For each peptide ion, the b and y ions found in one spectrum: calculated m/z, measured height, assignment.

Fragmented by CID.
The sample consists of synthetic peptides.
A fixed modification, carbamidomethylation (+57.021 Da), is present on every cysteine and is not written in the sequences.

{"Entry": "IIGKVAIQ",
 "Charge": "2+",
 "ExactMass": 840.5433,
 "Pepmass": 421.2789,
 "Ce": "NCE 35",
 "mass": [147.076, 227.175, 260.160, 308.195, 331.198, 364.737, 412.292, 511.360, 558.361, 582.397, 615.382, 695.481, 728.466],
 "rel_int": [50, 300, 30, 20, 10, 90, 150, 10, 20, 40, 1000, 110, 50],
 "annotation": ["y(1)", "b(2)", "y(2)", "y(6)(2+)", "y(3)", "y(7)(2+)", "b(4)", "b(5)", "y(5)", "b(6)", "y(6)", "b(7)", "y(7)"]}

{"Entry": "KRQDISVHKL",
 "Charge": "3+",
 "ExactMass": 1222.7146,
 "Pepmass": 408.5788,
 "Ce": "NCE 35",
 "mass": [132.102, 199.132, 248.666, 260.197, 264.648, 285.203, 292.182, 321.190, 348.724, 364.706, 397.256, 482.770, 496.324, 528.289, 546.817, 548.317, 583.356, 641.373, 696.440],
 "rel_int": [14, 14, 29, 143, 357, 29, 114, 214, 628, 1000, 329, 414, 114, 300, 400, 171, 214, 29, 171],
 "annotation": ["y(1)", "y(3)(2+)", "y(4)(2+)", "y(2)", "b(4)(2+)", "b(2)", "y(5)(2+)", "b(5)(2+)", "y(6)(2+)", "b(6)(2+)", "y(3)", "b(8)(2+)", "y(4)", "b(4)", "b(9)(2+)", "y(9)(2+)", "y(5)", "b(5)", "y(6)"]}

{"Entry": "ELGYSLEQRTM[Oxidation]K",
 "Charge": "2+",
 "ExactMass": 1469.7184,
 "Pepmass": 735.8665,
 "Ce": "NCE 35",
 "mass": [504.761, 551.297, 586.292, 614.803, 662.814, 663.335, 671.345, 679.356, 792.377, 808.398, 921.482, 1008.514, 1076.537, 1177.585, 1228.599, 1324.620],
 "rel_int": [83, 250, 167, 1000, 167, 83, 583, 583, 83, 500, 333, 667, 167, 167, 167, 83],
 "annotation": ["y(8)(2+)", "y(4)", "y(9)(2+)", "y(10)(2+)", "b(11)(2+)", "b(6)", "y(11)(2+)", "y(5)", "b(7)", "y(6)", "y(7)", "y(8)", "b(9)", "b(10)", "y(10)", "b(11)"]}

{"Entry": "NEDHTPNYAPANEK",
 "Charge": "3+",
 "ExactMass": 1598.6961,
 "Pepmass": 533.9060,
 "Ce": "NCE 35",
 "mass": [244.093, 279.648, 315.166, 359.120, 396.698, 404.665, 461.235, 486.196, 496.179, 502.246, 521.715, 558.288, 597.226, 629.325, 678.813, 743.334, 792.389, 808.322, 971.385, 1042.422],
 "rel_int": [10, 150, 40, 20, 30, 50, 30, 240, 30, 30, 380, 1000, 10, 130, 150, 20, 50, 30, 30, 40],
 "annotation": ["b(2)", "y(5)(2+)", "y(6)(2+)", "b(3)", "y(7)(2+)", "b(7)(2+)", "y(4)", "b(8)(2+)", "b(4)", "y(9)(2+)", "b(9)(2+)", "y(5)", "b(5)", "y(6)", "y(12)(2+)", "y(13)(2+)", "y(7)", "b(7)", "b(8)", "b(9)"]}

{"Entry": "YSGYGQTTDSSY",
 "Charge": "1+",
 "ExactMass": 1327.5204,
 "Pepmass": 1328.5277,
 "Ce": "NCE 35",
 "mass": [471.187, 572.220, 656.267, 673.268, 757.315, 801.326, 858.363, 973.390, 1021.411, 1060.422, 1078.432, 1147.454, 1165.464],
 "rel_int": [30, 90, 240, 180, 180, 100, 430, 810, 230, 480, 1000, 580, 130],
 "annotation": ["b(4)", "y(5)", "b(6)", "y(6)", "b(7)", "y(7)", "b(8)", "b(9)", "y(9)", "b(10)", "y(10)", "b(11)", "y(11)"]}

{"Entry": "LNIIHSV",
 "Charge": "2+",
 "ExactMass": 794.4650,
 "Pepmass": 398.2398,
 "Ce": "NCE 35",
 "mass": [205.118, 228.134, 284.676, 296.184, 339.700, 341.218, 342.177, 454.302, 455.261, 568.345, 591.361, 678.393, 682.388],
 "rel_int": [40, 760, 30, 50, 150, 310, 290, 60, 610, 1000, 40, 40, 170],
 "annotation": ["y(2)", "b(2)", "y(5)(2+)", "b(5)(2+)", "b(6)(2+)", "b(3)", "y(3)", "b(4)", "y(4)", "y(5)", "b(5)", "b(6)", "y(6)"]}

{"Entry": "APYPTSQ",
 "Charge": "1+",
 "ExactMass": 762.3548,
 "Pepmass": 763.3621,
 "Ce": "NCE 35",
 "mass": [234.108, 332.160, 335.156, 429.213, 432.209, 530.261, 595.272, 617.293, 692.325],
 "rel_int": [60, 30, 20, 10, 1000, 60, 420, 110, 60],
 "annotation": ["y(2)", "b(3)", "y(3)", "b(4)", "y(4)", "b(5)", "y(5)", "b(6)", "y(6)"]}